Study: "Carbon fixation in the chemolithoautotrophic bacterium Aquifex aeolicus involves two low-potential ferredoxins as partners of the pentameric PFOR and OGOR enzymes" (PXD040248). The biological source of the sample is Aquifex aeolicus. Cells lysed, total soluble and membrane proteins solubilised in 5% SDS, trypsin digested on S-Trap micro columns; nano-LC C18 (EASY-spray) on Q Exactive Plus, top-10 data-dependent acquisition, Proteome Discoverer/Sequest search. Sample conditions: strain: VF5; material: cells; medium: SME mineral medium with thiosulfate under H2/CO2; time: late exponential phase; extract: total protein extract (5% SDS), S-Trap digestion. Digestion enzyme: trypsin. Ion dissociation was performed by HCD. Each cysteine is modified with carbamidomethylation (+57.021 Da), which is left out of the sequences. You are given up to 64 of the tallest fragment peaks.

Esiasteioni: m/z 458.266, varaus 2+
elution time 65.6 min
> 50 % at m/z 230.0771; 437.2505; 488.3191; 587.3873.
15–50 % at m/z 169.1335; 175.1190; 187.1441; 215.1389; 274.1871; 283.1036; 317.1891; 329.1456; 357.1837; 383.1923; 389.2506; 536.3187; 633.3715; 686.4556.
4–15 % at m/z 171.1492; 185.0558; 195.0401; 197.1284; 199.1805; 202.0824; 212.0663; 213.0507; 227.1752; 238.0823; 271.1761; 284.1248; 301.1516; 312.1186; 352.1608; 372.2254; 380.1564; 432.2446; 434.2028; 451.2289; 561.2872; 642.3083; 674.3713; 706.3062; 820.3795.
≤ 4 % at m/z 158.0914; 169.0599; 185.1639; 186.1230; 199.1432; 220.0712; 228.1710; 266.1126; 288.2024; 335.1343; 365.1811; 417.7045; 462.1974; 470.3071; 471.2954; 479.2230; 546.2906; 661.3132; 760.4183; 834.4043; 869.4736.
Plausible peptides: {"DNVVVTIR": "confident, 99%"}
Modified residues: none
Chemical formula: C39H70N12O13
Intensity explained: 56%
Backbone bonds with an ion: 6 of 7
Protein match: Dihydrolipoyl dehydrogenase (lpdA, O66945)
Residues: 88-95
Precursor neutral mass: 914.517 Da
Fragment annotation:
ion	m/z
y5+	587.39
b2+	230.08
y4+	488.32
y6+	686.46
y1+	175.12
internal TI-CO	187.14
b3+	329.15
y3+	389.25
internal TI	215.14
b2-NH3+	213.05
internal TI-H2O	197.13
a2+	202.08
b2-H2O+	212.07
y3-NH3+	372.23
internal VV-CO	171.15
a3+	301.15
b3-NH3+	312.12
y2-NH3+	271.18
internal VV	199.14
y1-NH3+	158.09
y4-H2O+	470.31
y4-NH3+	471.30
y2+	288.20